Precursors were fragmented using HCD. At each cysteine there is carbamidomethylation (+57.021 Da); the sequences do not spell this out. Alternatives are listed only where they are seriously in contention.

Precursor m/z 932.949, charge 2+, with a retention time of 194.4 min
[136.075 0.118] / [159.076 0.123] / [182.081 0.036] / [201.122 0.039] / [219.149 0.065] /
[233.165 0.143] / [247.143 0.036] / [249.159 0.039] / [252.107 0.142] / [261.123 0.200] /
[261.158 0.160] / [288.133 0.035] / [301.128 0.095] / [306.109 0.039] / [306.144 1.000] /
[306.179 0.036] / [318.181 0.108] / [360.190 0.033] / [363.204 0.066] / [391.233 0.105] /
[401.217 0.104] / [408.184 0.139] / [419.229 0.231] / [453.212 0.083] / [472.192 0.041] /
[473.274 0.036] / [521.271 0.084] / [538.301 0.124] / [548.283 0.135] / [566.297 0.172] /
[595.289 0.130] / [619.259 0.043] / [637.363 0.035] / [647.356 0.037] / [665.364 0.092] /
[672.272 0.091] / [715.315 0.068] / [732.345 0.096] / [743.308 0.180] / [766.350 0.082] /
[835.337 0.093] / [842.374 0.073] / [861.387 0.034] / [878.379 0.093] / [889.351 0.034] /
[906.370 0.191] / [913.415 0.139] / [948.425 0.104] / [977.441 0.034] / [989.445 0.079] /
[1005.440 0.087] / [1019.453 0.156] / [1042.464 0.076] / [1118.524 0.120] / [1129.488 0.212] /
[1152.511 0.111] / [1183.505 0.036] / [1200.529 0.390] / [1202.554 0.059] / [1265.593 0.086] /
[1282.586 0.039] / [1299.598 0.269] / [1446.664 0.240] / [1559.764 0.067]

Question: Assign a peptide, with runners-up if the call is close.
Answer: TGFLFVASEFGNHYLY, 99%

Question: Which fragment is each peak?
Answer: 136.075 = imm Y, 159.076 = b2, 182.081 = y1, 219.149 = int(FV-CO), 233.165 = int(FL-CO), 247.143 = int(FV), 252.107 = int(NH), 261.158 = int(FL), 288.133 = b3-H2O, 301.128 = int(HY), 306.144 = b3, 318.181 = int(GFL), 391.233 = a4, 401.217 = b4-H2O, 419.229 = b4, 472.192 = int(GNHY), 538.301 = a5, 548.283 = b5-H2O, 566.297 = b5, 595.289 = y4, 647.356 = b6-H2O, 665.364 = b6, 766.350 = y6, 913.415 = y7, 1042.464 = y8, 1129.488 = y9, 1183.505 = y10-NH3, 1200.529 = y10, 1299.598 = y11, 1446.664 = y12, 1559.764 = y13

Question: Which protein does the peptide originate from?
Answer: Splicing factor 3B subunit 3 (SF3B3, Q15393), residues 344 to 359.

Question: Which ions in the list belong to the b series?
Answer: b2, b3, b4, b5 and b6.

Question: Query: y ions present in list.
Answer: y1, y4, y6, y7, y8, y9, y10, y11, y12 and y13.